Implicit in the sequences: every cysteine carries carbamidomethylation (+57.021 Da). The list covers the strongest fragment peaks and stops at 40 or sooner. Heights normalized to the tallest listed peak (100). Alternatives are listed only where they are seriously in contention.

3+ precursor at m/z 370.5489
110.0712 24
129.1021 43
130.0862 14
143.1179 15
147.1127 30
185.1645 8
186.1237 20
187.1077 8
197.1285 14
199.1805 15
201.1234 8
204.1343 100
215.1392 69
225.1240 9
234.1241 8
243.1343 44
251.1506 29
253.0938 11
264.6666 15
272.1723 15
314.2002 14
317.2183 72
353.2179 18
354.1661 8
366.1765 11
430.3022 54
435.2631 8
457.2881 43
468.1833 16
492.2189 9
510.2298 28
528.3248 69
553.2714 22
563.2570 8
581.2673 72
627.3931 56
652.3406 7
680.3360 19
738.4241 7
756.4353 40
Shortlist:
1. LHDSGAVLLGK, probability 99%
Mods: none | Elemental formula: C49H84N14O15 | Precursor mass error: +0.7 ppm | Intensity explained: 54% | Measured neutral mass: 1108.625 Da | Order taken from the database: L1-H2, S4-G5
Fragment assignments: 110.0712 is immonium H, 129.1021 is y1-H2O, 130.0862 is y1-NH3, 147.1127 is y1, 186.1237 is y2-H2O, 187.1077 is y2-NH3, 204.1343 is y2, 251.1506 is b2, 253.0938 is internal-HD, 317.2183 is y3, 366.1765 is b3, 430.3022 is y4, 492.2189 is b5-H2O, 510.2298 is b5, 553.2714 is a6, 563.2570 is b6-H2O, 581.2673 is b6, 652.3406 is a7, 680.3360 is b7
Another precursor seems to contribute: LEIEVAGKPR/3 at m/z 371.22, with 243.1343 is b2, 272.1723 is y2, 457.2881 is y4, 528.3248 is y5, 627.3931 is y6, 756.4353 is y7

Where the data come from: The sample was digested using trypsin. How were the spectra acquired? On Orbitrap Exploris 480, using HCD.